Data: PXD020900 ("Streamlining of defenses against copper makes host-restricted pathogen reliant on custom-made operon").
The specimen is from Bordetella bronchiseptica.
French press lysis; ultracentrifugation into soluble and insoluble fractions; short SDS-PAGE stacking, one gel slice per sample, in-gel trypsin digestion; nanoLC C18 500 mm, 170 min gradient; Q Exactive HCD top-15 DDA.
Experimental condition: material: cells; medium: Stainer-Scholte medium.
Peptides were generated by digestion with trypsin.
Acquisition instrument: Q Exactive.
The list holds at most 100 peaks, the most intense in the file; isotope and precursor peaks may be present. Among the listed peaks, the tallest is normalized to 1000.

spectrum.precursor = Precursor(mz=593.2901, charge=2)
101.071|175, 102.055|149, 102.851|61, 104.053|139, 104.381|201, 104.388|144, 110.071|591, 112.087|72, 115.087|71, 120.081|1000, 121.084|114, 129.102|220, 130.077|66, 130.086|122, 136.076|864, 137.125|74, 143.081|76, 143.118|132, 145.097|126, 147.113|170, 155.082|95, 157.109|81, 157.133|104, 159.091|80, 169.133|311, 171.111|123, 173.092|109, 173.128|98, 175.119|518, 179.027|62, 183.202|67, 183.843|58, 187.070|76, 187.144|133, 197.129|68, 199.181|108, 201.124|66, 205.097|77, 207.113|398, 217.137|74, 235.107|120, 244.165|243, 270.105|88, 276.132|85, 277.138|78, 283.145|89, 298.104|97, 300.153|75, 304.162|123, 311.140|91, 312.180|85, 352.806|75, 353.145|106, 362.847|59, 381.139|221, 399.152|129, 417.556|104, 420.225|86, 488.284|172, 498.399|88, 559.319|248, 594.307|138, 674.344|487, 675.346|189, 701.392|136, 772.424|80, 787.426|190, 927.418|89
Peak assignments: 175.119 y1 +R, 304.162 y2 +E, 488.284 y4 +AI, 559.319 y5 +A, 674.344 y6 +D, 787.426 y7 +L, 298.104 b3 +[Gln->pyro-Glu]-QDA, 399.152 b4 +T, 157.109 y1-18, 381.139 b4-18, 270.105 a3, 300.153 int. LDA, 101.071 Imm-Q, 102.055 Imm-E, 112.087 Imm-R-17, 675.346 y6 M+1
Leading candidate: [Gln->pyro-Glu]-QDATLDAAIER - confident
Chemical formula: C49H80N14O20
Calculated mass: 1184.5673 Da
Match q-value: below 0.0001
Protein match: Methionine aminotransferase (L490_4845, A0ABR4RG35)
Position in protein: 374-384